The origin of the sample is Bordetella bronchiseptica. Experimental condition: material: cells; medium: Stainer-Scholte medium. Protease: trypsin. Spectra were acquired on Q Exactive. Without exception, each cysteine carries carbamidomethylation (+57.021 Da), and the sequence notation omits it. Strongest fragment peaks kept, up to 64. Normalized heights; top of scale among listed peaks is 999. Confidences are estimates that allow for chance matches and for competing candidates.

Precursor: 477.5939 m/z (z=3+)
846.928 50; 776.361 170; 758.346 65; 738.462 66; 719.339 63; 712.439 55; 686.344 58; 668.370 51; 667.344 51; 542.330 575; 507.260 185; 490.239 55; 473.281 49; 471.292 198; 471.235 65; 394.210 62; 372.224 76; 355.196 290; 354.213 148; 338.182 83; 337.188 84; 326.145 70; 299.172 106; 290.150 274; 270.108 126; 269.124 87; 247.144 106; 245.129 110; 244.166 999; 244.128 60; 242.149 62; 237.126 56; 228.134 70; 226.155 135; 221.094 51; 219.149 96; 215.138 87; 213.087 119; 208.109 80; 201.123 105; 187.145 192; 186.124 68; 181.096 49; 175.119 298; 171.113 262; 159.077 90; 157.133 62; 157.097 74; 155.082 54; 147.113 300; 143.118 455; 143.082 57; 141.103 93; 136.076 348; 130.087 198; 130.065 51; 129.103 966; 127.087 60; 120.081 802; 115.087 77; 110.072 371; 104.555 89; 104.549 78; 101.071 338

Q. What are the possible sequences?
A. KYGTGPDGLAVQPK (99%)

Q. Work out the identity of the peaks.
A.
Q immonium	101.071
y1-18	129.103
y1-17	130.087
Y immonium	136.076
y1	147.113
y2-18	226.155
internal GLA	242.149
y2	244.166
b5-18^2	245.129
internal GPD	270.108
internal AVQ	299.172
y3-18	354.213
y3-17	355.196
y3	372.224
y4	471.292
b5	507.260
y5	542.330
y7	712.439
b7	719.339
b8-18	758.346
b8	776.361

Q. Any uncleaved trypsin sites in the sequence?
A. 1 missed, following K1.